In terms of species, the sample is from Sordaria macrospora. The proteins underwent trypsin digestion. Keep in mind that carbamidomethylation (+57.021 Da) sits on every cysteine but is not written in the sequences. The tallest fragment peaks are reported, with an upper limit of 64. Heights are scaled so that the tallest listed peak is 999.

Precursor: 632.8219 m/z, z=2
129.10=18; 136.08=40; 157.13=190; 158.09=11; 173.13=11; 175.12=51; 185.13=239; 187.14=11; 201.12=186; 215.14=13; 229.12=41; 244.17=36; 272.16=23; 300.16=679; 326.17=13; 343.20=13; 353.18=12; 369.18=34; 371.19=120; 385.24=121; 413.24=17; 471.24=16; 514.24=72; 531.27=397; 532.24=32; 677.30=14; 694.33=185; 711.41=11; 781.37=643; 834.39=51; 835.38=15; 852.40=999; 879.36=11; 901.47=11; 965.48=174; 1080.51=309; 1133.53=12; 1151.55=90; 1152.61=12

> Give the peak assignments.
136.08 immonium Y
157.13 a2+
158.09 y1-NH3+
175.12 y1+
185.13 b2+
201.12 int DI-CO
229.12 int DI
272.16 a3+
300.16 b3+
371.19 int ADIA
385.24 a4+
413.24 b4+
514.24 y5-NH3+
531.27 y5+
532.24 y10-NH3++
677.30 y6-NH3+
694.33 y6+
781.37 y7+
834.39 y8-H2O+
835.38 y8-NH3+
852.40 y8+
965.48 y9+
1080.51 y10+
1133.53 y11-H2O+
1151.55 y11+

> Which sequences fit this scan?
* IADIASYPAGMR (prob. 99%)